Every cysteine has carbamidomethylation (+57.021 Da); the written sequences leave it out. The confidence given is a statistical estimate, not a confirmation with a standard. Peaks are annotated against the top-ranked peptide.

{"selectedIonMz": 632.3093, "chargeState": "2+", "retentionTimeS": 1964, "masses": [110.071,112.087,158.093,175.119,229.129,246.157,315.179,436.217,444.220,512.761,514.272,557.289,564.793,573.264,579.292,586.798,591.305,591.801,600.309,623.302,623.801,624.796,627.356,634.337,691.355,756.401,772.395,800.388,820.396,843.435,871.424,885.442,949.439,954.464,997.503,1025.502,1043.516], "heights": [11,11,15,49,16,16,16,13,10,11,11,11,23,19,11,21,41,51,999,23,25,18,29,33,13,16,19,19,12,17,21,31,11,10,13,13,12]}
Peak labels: 112.087 imm R-NH3, 158.093 y1-NH3+, 175.119 y1+, 229.129 y2-NH3+, 246.157 y2+, 315.179 b3+, 436.217 b8++, 444.220 b4+, 514.272 y5-CH4SO+, 573.264 b5+, 600.309 p-CH4SO++, 623.302 p-H2O++, 623.801 p-NH3++, 627.356 y6-CH4SO+, 691.355 y6+, 756.401 y7-CH4SO+, 772.395 a7+, 800.388 b7+, 820.396 y7+, 843.435 a8+, 871.424 b8+, 885.442 y8-CH4SO+, 949.439 y8+, 954.464 b9-CH4SO+, 1025.502 b10-CH4SO+
Rank 1: ASREELNAM(ox)AR
Posterior probability: 0.99
Modifications: oxidation on M9; Formula: C49H86N18O19S; Calculated mass: 1262.6037 Da; Precursor mass error: +0.2 ppm; Explained intensity: 85%; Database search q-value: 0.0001; Species: Dehalobacter restrictus; Neutral mass: 1262.604 Da; Order taken from the database: A1-R3, L6-N7

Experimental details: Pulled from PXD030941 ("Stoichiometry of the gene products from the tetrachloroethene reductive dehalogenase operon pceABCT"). The sample was sourced from Dehalobacter restrictus. Digestion protease: trypsin. Acquisition: HCD on Orbitrap Exploris 480.